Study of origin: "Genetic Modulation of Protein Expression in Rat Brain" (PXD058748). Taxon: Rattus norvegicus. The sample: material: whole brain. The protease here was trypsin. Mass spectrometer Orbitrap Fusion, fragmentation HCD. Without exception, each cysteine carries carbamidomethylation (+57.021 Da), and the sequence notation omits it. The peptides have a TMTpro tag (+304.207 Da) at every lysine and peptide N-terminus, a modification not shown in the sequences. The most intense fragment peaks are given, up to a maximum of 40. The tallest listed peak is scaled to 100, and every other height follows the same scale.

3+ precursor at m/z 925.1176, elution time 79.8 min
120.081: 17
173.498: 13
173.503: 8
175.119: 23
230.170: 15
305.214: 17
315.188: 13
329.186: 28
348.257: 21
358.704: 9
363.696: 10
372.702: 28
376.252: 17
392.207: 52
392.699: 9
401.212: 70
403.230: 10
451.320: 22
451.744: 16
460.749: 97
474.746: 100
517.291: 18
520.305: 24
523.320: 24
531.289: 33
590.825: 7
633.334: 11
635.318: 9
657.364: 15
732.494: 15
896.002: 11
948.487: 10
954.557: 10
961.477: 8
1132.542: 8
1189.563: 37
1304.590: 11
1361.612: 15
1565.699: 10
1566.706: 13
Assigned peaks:
  175.119 y1 +R
  403.230 y3 +LD
  635.318 y5 +TM
  961.477 y8 +PTQ
  1132.542 y11 +GGG
  1189.563 y12 +G
  1304.590 y13 +D
  1361.612 y14 +G
  1565.699 y16 +GF
  520.305 b2 +TN
  657.364 b3 +H
  329.186 b3++
  372.702 b4++ +S
  401.212 b5++ +G
  948.487 b6 +F
  474.746 b6++
  531.289 b7++ +L
  633.334 b9++ +FG
  363.696 b4-H2O++
  392.207 b5-H2O++
  392.699 b5-NH3++
  120.081 Imm-F
  305.214 tag ion
  1566.706 y16 iso1
Best candidate: TNHSGFLFGFGDGGGGPTQTMLDR
Confidence: near certain
PTMs: only the fixed ones | Elemental formula: C115[13C]7H182N32[15N]2O38S | Share of listed intensity explained: 64% | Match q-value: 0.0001 | Observed mass: 2772.331 Da | Order taken from the database: T1-N2, P17-Q19, T20-M21, L22-D23